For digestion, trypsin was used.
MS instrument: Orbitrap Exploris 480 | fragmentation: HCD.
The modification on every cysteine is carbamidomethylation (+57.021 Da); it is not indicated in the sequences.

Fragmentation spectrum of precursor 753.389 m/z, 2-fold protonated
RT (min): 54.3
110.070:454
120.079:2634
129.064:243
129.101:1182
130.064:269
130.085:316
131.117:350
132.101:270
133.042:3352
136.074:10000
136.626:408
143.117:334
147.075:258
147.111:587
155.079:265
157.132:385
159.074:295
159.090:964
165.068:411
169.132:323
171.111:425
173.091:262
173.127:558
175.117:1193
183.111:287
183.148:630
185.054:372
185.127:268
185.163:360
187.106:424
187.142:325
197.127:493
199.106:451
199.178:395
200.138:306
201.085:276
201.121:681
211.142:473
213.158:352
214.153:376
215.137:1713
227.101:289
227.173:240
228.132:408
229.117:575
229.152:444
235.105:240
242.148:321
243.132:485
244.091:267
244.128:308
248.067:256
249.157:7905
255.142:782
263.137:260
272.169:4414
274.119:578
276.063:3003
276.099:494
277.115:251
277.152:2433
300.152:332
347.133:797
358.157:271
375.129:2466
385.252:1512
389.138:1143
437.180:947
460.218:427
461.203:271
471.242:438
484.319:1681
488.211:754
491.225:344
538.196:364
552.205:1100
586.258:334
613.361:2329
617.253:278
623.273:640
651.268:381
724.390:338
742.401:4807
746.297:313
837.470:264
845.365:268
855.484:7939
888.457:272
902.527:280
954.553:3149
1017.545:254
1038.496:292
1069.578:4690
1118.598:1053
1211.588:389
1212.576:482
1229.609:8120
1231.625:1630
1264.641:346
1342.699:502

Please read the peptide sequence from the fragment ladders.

The precursor m/z of 753.389 at charge 2+ translates to a neutral mass of 1504.763 Da.

Start at 19.018 (water plus a proton) and follow the y series from the C-terminus:
y1 175.117: +156.099 = R
y2 272.169: +97.052 = P
y3 385.252: +113.083 = L/I
y4 484.319: +99.067 = V
y5 613.361: +129.042 = E
y6 742.401: +129.040 = E
y7 855.484: +113.083 = L/I
y8 954.553: +99.069 = V
y9 1069.578: +115.025 = D
y10 1229.609: +160.031 = C(+57.02)
y11 1342.699: +113.090 = L/I
Delta (MH+ - last y): 163.07 = Y

Reading the b ions from the N-terminus, with a proton (1.007) as the start:
b2 277.152: +276.145 = a gap, perhaps L/I + Y
b3 437.180: +160.028 = C(+57.02)
b4 552.205: +115.025 = D
b5 651.268: +99.063 = V

Record: peptide YLCDVLEEVIPR, matched; mass 1504.760 Da, calculated. Caveat: nothing in these steps tells L from I.

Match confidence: firm
Explained peaks: 136.074 immonium Y, 1229.609 y(10), 855.484 y(7), 249.157 a(2), 742.401 y(6), 1069.578 y(9), 272.169 y(2), 133.042 immonium C(cam), 954.553 y(8), 276.063 internal CD, 375.129 internal CDV, 277.152 b(2), 613.361 y(5), 215.137 internal LE-CO, 484.319 y(4), 385.252 y(3), 175.117 y(1), 552.205 b(4), 437.180 b(3), 255.142 y(2)-NH3, 488.211 internal LCDV, 201.121 internal EV-CO, 183.148 internal IP-CO, 274.119 internal LC, 229.117 internal EV, 1342.699 y(11), 243.132 internal LE, 1212.576 y(10)-NH3, 211.142 internal IP, 471.242 internal VLEE, 1211.588 y(10)-H2O, 651.268 b(5), 185.163 internal VL-CO, 213.158 internal VL, 724.390 y(6)-H2O, 358.157 internal EEV, 837.470 y(7)-H2O, 248.067 internal CD-CO